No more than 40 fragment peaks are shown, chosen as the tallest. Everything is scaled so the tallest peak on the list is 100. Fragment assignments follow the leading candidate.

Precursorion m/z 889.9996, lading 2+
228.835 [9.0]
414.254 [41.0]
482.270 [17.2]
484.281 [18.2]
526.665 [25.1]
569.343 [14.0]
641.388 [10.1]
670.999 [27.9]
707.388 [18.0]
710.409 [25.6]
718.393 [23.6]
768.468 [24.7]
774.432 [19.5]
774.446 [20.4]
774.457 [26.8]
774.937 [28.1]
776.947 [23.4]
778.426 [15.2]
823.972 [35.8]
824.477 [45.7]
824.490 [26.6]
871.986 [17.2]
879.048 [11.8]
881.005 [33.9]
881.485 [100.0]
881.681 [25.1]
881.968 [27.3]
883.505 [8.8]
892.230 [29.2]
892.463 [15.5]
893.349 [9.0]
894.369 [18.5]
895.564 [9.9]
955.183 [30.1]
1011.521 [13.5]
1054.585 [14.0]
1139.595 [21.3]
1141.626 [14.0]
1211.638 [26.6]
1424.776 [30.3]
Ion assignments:
482.270	y4
569.343	b5
707.388	y6-H2O
768.468	b7
774.432	b14 2+
774.937	b14 2+ 13C
823.972	b15 2+
824.477	y15-NH3 2+
881.005	parent-H2O 2+
881.485	parent-NH3 2+
892.463	y8-H2O
1011.521	y9
1054.585	b10
1139.595	y10
Top candidate: NIKNVAKTANKDHLVN (prob. 90%)
PTMs: none; Precursor mass error: +2.7 ppm; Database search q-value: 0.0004; Species: Mus musculus; Order not fixed by the main ion series: N1-V5, T8-N10, K11-D12, H13-L14

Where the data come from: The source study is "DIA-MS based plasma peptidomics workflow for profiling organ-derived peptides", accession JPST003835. The sample was prepared from Mus musculus. Recorded for this sample: material: liver; extract: endogenous peptide extract. The analysis was done without digesting the sample with a protease. Acquisition instrument: timsTOF HT.